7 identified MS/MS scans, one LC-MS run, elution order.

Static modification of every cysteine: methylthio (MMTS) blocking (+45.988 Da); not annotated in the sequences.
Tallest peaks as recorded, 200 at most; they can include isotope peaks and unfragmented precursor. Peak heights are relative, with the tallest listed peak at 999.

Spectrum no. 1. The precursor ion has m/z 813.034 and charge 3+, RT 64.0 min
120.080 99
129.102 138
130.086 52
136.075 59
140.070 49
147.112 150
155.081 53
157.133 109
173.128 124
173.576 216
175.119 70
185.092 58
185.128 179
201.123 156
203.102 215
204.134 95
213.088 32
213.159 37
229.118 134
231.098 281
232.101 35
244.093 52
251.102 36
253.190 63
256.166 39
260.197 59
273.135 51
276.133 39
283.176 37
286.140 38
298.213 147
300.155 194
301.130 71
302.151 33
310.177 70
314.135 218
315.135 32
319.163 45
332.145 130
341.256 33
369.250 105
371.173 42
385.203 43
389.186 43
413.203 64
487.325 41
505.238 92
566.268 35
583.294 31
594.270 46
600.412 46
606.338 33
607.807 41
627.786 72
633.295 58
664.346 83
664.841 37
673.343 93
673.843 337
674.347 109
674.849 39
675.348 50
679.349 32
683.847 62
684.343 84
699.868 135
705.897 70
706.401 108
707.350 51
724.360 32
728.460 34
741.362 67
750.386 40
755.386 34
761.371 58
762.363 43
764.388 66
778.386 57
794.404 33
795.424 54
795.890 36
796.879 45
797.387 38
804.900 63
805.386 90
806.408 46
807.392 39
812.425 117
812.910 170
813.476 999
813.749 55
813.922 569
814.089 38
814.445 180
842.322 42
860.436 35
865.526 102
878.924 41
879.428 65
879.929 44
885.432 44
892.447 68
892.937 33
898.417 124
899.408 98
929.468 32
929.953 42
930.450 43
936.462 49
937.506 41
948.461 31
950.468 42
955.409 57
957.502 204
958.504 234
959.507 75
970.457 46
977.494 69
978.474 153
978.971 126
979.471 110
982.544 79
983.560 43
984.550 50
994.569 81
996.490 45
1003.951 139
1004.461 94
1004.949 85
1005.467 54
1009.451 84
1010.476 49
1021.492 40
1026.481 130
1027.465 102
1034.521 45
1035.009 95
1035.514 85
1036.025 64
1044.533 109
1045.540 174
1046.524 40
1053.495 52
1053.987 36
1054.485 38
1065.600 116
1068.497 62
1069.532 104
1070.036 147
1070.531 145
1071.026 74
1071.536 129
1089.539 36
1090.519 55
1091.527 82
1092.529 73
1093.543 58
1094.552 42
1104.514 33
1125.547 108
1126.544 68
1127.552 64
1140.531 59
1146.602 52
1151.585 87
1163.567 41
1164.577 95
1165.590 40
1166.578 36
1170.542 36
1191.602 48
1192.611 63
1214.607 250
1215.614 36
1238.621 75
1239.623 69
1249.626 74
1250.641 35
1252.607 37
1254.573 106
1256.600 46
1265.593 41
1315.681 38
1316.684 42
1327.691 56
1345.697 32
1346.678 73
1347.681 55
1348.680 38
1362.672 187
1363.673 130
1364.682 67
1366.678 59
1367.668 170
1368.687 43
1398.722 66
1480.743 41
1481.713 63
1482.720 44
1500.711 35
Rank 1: TETVCTFQDGALVQHQQWDGK
Confidence: secure
Mods: only the fixed ones; Elemental formula: C104H157N29O35S2
Matched peaks:
b2 231.10
b3-18 314.14
a2 203.10
y1 147.11
y17^2 1003.95
y1-18 129.10
y8 1026.48
b3 332.15
y7 898.42
y9 1125.55
immonium F 120.08
y2 204.13
y17^2 isotope 1004.46
y4 505.24
y14^2 805.39
y12^2 isotope 684.34
y8-17 1009.45
y10 1238.62
y10 isotope 1239.62
y9 isotope 1126.54
y13^2 741.36
y15^2 isotope 879.43
b4-18 413.20
y9 2nd isotope 1127.55
y13 1481.71
y12^2 683.85
y12 1366.68
y5 633.30
y6 761.37
y18^2 1053.50
int. DGA 244.09
y1-17 130.09
y14-17^2 796.88
y3 319.16
y13 isotope 1482.72
y15^2 2nd isotope 879.93
y15^2 878.92
y14-17^2 isotope 797.39
b2 isotope 232.10
b2-18 213.09
b3-18 isotope 315.14
Probably co-isolated: LAIALGDAVNHPTPMAAAANEVYK [z=3] - b2 185.13, b3 298.21, y2 310.18, b4 369.25, y7 794.40, y11 1164.58, y13 1362.67

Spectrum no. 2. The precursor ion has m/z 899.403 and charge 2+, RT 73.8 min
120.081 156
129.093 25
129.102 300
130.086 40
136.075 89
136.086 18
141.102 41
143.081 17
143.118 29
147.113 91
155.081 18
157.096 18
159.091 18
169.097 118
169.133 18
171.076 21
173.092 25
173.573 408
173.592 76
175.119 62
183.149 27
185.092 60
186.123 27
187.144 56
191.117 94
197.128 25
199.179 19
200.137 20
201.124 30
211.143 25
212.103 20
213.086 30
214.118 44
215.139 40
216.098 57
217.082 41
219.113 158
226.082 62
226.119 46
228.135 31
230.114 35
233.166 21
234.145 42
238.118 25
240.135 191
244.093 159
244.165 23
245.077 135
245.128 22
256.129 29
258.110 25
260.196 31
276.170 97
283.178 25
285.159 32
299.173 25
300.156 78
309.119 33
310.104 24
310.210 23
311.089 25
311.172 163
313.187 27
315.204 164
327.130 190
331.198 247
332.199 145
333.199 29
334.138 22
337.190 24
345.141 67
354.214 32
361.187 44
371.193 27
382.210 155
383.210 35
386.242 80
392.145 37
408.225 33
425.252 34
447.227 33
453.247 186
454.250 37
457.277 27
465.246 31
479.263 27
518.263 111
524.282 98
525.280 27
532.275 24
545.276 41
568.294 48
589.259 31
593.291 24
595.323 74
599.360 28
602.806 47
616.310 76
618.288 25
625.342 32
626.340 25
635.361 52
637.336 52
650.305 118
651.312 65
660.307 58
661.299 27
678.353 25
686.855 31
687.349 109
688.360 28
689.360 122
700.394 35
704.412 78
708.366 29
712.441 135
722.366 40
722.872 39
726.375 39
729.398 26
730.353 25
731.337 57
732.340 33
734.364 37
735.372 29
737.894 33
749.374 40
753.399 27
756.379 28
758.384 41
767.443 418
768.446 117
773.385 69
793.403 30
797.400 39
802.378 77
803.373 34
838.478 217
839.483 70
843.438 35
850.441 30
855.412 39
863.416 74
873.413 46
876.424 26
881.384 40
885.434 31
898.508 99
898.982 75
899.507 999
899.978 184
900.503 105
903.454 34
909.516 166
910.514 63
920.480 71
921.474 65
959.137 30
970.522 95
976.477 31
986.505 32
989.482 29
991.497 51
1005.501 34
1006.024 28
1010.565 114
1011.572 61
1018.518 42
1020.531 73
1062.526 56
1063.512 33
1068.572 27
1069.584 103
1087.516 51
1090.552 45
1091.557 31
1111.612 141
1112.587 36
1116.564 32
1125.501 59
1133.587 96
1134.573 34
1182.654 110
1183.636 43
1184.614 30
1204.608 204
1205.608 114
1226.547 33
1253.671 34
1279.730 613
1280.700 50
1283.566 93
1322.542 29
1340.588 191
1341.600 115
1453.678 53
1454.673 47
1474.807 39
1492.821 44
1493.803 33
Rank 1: NETLGGTCLNVGCIPSK
Confidence: secure
Mods: only the fixed ones; Elemental formula: C72H124N20O25S4
Matched peaks:
y1-18 129.10
y3 331.20
y13 1340.59
b3-18 327.13
b2 244.09
y6 650.31
y13 isotope 1341.60
y12 1283.57
y1 147.11
y8 863.42
b3 345.14
y6 isotope 651.31
b2-18 226.08
y10 1125.50
a2 216.10
y14 1453.68
y14 isotope 1454.67
y2 234.15
y7 749.37
y1-17 130.09
y11 1226.55
y3-18 313.19
y5 593.29
Probably co-isolated: AFLADPSAFAAAAPAAAATTAAPAAAAAPAK [z=3] - b2 219.11, y3 315.20, b3 332.20, y4 386.24, y5 457.28, b5 518.26, y9 767.44, b8 773.39, y10 838.48, y11 909.52, b10 991.50, y12 1010.57, b11 1062.53, y13 1111.61, y14 1182.65, b13 1204.61, y18 1492.82

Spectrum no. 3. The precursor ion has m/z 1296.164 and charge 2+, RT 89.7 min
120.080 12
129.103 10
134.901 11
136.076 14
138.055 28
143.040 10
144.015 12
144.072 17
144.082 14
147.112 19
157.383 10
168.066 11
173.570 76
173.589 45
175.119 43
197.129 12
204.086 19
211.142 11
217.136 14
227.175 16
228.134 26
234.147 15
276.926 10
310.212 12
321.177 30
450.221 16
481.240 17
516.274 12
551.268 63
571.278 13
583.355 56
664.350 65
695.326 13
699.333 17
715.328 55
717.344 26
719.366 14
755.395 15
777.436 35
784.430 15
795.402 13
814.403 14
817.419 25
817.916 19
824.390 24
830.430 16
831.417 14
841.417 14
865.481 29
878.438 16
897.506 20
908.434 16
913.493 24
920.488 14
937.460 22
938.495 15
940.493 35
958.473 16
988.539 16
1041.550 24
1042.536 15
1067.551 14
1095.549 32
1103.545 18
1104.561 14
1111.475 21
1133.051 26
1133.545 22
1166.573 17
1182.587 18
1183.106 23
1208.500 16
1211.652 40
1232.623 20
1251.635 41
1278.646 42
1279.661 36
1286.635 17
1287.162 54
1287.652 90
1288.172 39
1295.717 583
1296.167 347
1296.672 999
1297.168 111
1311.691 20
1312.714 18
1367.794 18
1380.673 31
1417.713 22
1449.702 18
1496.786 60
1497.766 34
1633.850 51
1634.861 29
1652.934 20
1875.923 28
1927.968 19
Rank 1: LNVSSDTIQHGVEGLTYLLTESSK
Confidence: secure
Mods: none; Elemental formula: C112H183N29O41
Matched peaks:
precursor^2 isotope 1296.67
precursor^2 1296.17
precursor^2 2nd isotope 1297.17
precursor-18^2 isotope 1287.65
y6 664.35
y5 551.27
y14 1496.79
precursor-18^2 1287.16
y15 1633.85
b12 1251.64
y11 1211.65
y7 777.44
y8 940.49
b10 1095.55
b13 1380.67
y3 321.18
y15 isotope 1634.86
y21^2 1133.05
b2 228.13
b7 717.34
y15^2 817.42
y9 1041.55
y21^2 isotope 1133.55
y1 147.11
y15^2 isotope 817.92
b18 1927.97
y22^2 1182.59
b7-18 699.33
y4 450.22
b8 830.43
int. LL 227.18
y18^2 988.54
b9 958.47
y2 234.15
a10 1067.55
b14^2 719.37
immonium Y 136.08
y1-18 129.10

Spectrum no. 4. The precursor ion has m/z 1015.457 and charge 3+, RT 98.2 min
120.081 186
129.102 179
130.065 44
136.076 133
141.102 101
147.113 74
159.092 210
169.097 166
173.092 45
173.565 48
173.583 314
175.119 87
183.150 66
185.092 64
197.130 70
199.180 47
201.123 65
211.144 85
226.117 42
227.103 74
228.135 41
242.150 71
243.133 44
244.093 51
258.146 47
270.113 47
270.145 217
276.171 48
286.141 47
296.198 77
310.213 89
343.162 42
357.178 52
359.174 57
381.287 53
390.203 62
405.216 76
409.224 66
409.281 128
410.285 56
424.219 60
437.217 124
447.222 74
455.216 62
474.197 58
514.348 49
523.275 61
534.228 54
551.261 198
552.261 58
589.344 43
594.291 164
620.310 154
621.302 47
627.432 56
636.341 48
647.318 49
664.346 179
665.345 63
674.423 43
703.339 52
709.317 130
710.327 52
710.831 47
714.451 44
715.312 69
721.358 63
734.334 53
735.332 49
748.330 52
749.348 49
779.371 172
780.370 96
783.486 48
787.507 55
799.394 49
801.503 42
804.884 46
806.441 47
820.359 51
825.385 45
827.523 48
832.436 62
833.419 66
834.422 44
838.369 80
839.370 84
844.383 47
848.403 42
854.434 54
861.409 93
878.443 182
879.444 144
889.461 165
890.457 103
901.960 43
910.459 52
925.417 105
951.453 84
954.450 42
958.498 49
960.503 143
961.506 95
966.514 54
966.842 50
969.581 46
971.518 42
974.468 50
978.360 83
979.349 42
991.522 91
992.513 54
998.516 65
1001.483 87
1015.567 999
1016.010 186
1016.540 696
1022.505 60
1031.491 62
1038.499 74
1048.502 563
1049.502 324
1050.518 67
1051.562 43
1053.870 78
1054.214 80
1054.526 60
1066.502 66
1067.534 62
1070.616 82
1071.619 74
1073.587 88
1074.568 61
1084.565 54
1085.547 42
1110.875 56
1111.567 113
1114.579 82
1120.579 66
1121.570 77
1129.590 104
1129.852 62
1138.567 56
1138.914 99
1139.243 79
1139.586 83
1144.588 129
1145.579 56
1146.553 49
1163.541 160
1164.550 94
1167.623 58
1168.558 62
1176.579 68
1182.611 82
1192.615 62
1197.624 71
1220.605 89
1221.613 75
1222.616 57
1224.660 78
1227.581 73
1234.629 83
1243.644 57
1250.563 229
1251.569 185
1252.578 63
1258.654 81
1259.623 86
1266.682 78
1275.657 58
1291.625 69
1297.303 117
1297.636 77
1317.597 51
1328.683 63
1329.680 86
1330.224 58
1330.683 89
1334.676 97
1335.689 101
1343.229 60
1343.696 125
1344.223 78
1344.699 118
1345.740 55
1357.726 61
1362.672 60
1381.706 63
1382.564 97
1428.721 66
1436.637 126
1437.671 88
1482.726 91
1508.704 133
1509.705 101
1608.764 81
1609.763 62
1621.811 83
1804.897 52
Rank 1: FKEPPAYGPMCDILWSDPLEDFGNEK
Confidence: secure
Mods: only the fixed ones; Elemental formula: C138H198N30O42S3
Matched peaks:
y9 1048.50
y9 isotope 1049.50
y11 1250.56
immonium W 159.09
b10-17^2 551.26
immonium F 120.08
y11 isotope 1251.57
y1-18 129.10
y5 594.29
y10 1163.54
immonium Y 136.08
y6 709.32
y12 1436.64
b8-17^2 437.22
b12 1382.56
y10 isotope 1164.55
y7 isotope 839.37
y8 951.45
b14 1608.76
y7 838.37
b3 405.22
y4 447.22
y1 147.11
b7 833.42
y11 2nd isotope 1252.58
int. DPLE 455.22
y3 390.20
b14 isotope 1609.76
y9-17 1031.49
b13^2 748.33
y7-18 820.36
b2 276.17
y2-18 258.15
b14^2 804.88
b7 isotope 834.42

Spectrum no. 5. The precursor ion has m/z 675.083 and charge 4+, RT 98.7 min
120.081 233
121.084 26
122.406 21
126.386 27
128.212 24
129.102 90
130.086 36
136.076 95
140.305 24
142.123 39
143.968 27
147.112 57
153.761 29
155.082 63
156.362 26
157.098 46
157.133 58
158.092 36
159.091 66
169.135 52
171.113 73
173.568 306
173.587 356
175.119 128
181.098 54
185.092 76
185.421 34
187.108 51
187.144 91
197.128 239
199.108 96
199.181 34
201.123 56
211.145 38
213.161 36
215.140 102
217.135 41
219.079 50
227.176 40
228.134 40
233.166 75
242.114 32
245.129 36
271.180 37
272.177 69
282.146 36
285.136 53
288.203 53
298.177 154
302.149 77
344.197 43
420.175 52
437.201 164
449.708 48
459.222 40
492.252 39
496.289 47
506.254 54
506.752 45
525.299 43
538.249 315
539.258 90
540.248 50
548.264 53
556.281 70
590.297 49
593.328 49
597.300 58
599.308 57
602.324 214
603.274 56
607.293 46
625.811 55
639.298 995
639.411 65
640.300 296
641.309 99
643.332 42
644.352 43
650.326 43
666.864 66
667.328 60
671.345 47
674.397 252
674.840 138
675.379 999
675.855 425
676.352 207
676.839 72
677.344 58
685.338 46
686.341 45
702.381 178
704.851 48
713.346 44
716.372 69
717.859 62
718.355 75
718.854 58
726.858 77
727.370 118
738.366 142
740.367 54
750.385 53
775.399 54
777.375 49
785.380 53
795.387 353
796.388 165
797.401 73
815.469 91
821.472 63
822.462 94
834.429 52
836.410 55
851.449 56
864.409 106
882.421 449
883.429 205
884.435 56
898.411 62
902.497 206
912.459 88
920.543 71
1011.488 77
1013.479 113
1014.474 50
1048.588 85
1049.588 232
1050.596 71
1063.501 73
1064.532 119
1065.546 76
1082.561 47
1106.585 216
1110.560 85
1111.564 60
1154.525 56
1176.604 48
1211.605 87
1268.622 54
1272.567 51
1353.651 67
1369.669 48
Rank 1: LTTPTYGDLNHLVSATMSGVTTCLR
Confidence: probable
Mods: only the fixed ones; Elemental formula: C114H189N31O38S3
Matched peaks:
y5 639.30
y8 882.42
y7 795.39
y4 538.25
y5 isotope 640.30
b2-18 197.13
y8 isotope 883.43
y7 isotope 796.39
y3 437.20
b3-18 298.18
y6 738.37
y1 175.12
y8-18 864.41
b2 215.14
immonium Y 136.08
a2 187.14
y4 isotope 539.26
y8 2nd isotope 884.44
y2 288.20
y3-17 420.18
y12 1272.57
y7-18 777.38
b11^2 607.29
y2-17 271.18
y1-17 158.09

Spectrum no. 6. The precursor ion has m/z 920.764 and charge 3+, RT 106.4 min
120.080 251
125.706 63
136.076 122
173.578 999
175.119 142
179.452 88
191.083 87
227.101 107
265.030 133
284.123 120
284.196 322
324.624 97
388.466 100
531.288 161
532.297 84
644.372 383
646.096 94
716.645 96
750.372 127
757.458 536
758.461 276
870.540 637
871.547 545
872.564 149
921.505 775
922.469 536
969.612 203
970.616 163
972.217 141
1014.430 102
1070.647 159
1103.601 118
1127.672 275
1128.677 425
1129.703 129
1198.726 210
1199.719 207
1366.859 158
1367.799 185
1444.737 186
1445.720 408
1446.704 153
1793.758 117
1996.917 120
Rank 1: DCVGPEVENACANPAAGTVILLENLR
Confidence: probable
Mods: only the fixed ones; Elemental formula: C114H190N32O39S4
Matched peaks:
y7 870.54
y7 isotope 871.55
y6 757.46
y5 644.37
y6 isotope 758.46
y10 1127.67
y11 1198.73
y11 isotope 1199.72
y8 969.61
y8 isotope 970.62
y4 531.29
y9 1070.65
y1 175.12
b2 265.03
int. GPE 284.12

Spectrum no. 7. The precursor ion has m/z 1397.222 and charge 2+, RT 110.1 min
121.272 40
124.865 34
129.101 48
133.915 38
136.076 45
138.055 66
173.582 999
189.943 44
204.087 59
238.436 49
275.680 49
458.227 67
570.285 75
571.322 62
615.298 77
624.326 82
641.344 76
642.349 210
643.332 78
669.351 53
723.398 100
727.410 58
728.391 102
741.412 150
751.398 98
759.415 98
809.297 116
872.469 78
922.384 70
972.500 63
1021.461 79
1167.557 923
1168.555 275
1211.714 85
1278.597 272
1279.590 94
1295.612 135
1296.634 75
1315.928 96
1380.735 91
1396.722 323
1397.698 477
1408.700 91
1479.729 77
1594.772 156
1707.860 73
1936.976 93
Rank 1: TISSSLAVVDLIDAIQPGCINYDLVK
Confidence: probable
Mods: only the fixed ones; Elemental formula: C123H205N29O40S2
Matched peaks:
y10 1167.56
y10 isotope 1168.56
y11-17 1278.60
b7-18 642.35
y14 1594.77
b8-18 741.41
y11 1295.61
y6 751.40
b8 759.42
y11-17 isotope 1279.59
y12 1408.70
y13 1479.73
y15 1707.86
b5-18 458.23
y1-18 129.10
immonium Y 136.08

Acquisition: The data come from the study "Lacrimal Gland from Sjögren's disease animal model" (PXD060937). Sample source (organism): Mus musculus. Experimental condition: material: lacrimal gland; strain: NOR/LtJ (NOD-derived); health: Sjögren's disease model (dry eye); time: 38 weeks of age; extract: urea lysate, S-Trap tryptic digest. Proteolysis: trypsin. Setup: Orbitrap Fusion ETD, HCD.